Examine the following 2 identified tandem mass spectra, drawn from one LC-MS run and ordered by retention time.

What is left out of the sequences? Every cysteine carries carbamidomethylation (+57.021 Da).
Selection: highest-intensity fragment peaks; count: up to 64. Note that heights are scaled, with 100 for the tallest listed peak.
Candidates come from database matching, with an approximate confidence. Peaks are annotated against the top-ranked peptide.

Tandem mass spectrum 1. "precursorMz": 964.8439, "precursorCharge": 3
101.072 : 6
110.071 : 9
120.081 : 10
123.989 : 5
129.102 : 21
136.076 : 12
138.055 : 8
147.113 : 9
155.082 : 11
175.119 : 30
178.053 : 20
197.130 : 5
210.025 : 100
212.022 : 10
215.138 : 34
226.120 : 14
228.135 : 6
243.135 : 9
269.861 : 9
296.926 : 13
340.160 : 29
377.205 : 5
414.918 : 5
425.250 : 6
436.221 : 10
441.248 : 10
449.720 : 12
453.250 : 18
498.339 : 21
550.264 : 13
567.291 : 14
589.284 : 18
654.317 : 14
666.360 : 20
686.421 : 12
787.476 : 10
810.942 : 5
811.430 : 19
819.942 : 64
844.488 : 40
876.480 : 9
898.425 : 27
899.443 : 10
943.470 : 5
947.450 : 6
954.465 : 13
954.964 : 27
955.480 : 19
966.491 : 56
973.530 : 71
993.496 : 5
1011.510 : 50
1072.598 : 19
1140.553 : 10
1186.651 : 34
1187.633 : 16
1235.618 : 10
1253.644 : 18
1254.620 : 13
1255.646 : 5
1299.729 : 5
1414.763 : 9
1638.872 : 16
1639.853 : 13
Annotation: 175.119 y1 +R; 498.339 y4 +PLL; 686.421 y6 +ST; 787.476 y7 +T; 844.488 y8 +G; 973.530 y9 +E; 1072.598 y10 +V; 1186.651 y11 +N; 1299.729 y12 +L; 1638.872 y16; 819.942 y16++; 876.480 y17++ +I; 243.135 b2 +EI; 811.430 b7; 1011.510 b9 +EA; 1140.553 b10 +E; 1253.644 b11 +I; 810.942 y16-H2O++; 993.496 b9-H2O; 1235.618 b11-H2O; 215.138 a2; 155.082 int(PG); 226.120 int(PGA); 228.135 int(NL); 340.160 int(PGAN); 441.248 int(PTNK); 567.291 int(PGANLN); 101.072 imm. Q
Assignment: EIPTNKQEAEIPGANLNVEGTSTPLLR at M+1
Est. probability: 90%
Also possible: none close
Cleavages seen: 14 of 26

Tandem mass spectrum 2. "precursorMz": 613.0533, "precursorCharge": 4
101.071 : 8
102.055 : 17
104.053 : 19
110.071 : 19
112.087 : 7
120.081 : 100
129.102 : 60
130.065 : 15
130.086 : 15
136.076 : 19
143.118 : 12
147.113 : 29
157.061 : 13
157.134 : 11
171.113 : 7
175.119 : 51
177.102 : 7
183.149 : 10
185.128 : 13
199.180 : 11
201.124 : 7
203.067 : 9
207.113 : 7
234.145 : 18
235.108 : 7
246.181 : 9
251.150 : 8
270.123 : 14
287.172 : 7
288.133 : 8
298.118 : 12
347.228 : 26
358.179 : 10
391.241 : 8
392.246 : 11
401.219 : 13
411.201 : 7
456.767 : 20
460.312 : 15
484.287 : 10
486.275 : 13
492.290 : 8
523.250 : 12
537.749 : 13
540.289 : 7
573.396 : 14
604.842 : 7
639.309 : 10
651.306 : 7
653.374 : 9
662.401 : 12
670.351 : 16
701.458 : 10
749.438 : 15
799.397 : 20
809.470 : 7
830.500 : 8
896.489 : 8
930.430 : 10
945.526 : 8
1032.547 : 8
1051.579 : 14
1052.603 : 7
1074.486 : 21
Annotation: 147.113 y1 +K; 234.145 y2 +S; 347.228 y3 +I; 484.287 y4 +H; 670.351 y6 +AD; 799.397 y7 +E; 930.430 y8 +M; 1074.486 y10 +GS; 537.749 y10++; 651.306 y13++ +GGI; 129.102 y1-H2O; 130.086 y1-NH3; 298.118 b2-H2O; 411.201 b3-H2O; 749.438 b6-H2O; 102.055 a1; 288.133 a2; 401.219 a3; 143.118 int(GI-CO); 171.113 int(GI); 201.124 int(IS); 207.113 int(FS-CO); 235.108 int(FS); 251.150 int(HI); 358.179 int(PIM(+15.99)); 486.275 int(KPIM(+15.99)); 104.053 imm. M; 110.071 imm. H; 120.081 imm. F
Assignment: EWIKPIM(+15.99)FSGGIGSMEADHISK
Est. probability: 90%
Also possible: none close
Precursor mass error: +1.0 ppm | Cleavages seen: 9 of 21

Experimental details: The sample analysed here came from Homo sapiens. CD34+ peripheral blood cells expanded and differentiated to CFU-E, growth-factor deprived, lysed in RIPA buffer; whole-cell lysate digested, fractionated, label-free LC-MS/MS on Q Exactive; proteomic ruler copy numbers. Sample details: strain: primary erythroid progenitor (CFU-E) cells; material: whole cell lysate; clinical group: healthy donor; treatment: unstimulated, growth factor deprived; method: label-free LC-MS/MS, Q Exactive. Enzymatic digestion was performed using trypsin. For these spectra the fragmentation method was HCD.